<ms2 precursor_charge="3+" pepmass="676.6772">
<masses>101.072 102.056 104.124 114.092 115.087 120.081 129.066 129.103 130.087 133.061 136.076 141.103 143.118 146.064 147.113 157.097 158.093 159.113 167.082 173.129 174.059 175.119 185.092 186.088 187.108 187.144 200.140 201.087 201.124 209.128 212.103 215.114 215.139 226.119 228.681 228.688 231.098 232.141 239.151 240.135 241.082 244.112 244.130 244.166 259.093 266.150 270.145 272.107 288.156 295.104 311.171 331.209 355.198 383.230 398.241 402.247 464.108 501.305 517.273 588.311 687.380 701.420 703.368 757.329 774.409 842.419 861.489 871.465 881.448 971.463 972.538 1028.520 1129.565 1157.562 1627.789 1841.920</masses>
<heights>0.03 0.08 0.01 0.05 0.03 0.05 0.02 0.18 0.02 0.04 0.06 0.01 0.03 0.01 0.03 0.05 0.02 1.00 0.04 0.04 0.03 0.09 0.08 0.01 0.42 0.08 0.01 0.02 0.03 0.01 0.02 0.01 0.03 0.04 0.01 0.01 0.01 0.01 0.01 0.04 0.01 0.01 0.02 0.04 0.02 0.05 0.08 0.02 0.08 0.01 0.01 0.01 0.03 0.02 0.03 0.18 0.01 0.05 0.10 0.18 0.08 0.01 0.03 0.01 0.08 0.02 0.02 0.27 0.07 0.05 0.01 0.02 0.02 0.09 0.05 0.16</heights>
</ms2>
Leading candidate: SVTLAR[+14.0157]PC[+57.0215]EEPSVADAVGR
Assignment confidence: likely
Also possible: SVTLARPC[+57.0215]E[+14.0157]EPSVADAVGR - long shot
The doubt is over which residue is modified.
Fragment annotation for the first candidate: 175.12 (y1) | 232.14 (y2) | 331.21 (y3) | 402.25 (y4) | 517.27 (y5) | 588.31 (y6) | 687.38 (y7) | 774.41 (y8) | 871.47 (y9) | 1627.79 (y15) | 1841.92 (y17) | 187.11 (b2) | 288.16 (b3) | 1028.52 (b9) | 1157.56 (b10) | 158.09 (y1-NH3) | 215.11 (y2-NH3) | 270.15 (b3-H2O) | 383.23 (b4-H2O) | 159.11 (a2) | 1129.57 (a10) | 129.10 (internal VG-CO) | 157.10 (internal VG) | 167.08 (internal PS-H2O) | 173.13 (internal VT-CO) | 185.09 (internal PS) | 187.14 (internal TL-CO) | 201.12 (internal VT) | 215.14 (internal TL) | 231.10 (internal EE-CO) | 241.08 (internal EE-H2O) | 259.09 (internal EE) | 355.20 (internal PSVA) | 102.06 (imm E)

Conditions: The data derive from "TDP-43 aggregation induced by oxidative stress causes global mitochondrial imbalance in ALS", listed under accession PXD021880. The sample is from Mus musculus. Protein digestion was performed with trypsin. What were the spectra measured on? Q Exactive HF. Processing: isotope clusters collapsed and converted to charge 1; other peaks left as measured.